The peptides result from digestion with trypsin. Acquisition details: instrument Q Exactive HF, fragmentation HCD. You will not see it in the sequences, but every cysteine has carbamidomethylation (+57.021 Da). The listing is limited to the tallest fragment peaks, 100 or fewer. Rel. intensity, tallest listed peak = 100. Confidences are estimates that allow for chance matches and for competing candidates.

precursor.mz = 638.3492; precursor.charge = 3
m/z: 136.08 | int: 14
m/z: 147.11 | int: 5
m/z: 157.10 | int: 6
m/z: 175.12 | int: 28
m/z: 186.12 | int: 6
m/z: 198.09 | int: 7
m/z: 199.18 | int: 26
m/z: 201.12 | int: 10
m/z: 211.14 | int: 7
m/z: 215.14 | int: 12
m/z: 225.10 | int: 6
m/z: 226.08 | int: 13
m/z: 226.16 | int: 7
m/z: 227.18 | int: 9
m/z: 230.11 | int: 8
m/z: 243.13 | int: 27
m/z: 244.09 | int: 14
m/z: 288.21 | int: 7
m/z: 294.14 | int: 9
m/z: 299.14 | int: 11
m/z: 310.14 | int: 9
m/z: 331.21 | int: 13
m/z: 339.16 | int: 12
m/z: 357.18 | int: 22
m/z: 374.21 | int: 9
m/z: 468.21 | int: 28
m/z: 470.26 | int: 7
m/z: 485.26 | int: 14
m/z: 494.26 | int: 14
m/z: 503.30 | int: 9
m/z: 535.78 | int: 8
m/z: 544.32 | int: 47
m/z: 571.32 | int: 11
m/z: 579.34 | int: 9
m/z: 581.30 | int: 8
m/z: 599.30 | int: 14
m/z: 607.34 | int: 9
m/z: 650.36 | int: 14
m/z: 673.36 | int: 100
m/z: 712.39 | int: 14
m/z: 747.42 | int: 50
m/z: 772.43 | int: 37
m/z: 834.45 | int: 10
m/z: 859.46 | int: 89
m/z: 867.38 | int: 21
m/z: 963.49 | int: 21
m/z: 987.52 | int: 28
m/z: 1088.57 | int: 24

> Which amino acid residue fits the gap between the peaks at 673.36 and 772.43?
Subtraction gives 99.07, which matches the residue mass of valine (V) (99.07).

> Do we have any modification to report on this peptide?
None.

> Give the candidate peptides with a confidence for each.
1) ENLELILTQSVENVGVR: 99%

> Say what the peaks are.
y6 (673.36) | y8 (859.46) | y5 (544.32) | y7 (772.43) | y9 (987.52) | y1 (175.12) | b4-H2O (468.21) | internal LE (243.13) | internal LI-CO (199.18) | y10 (1088.57) | b3 (357.18) | b2 (244.09) | b6 (712.39) | b5 (599.30) | y9++ (494.26) | y9-H2O++ (485.26) | b2-H2O (226.08) | y3 (331.21) | internal LT (215.14) | b3-H2O (339.16) | internal LI (227.18) | y10-H2O++ (535.78) | internal TQ (230.11) | internal VG (157.10)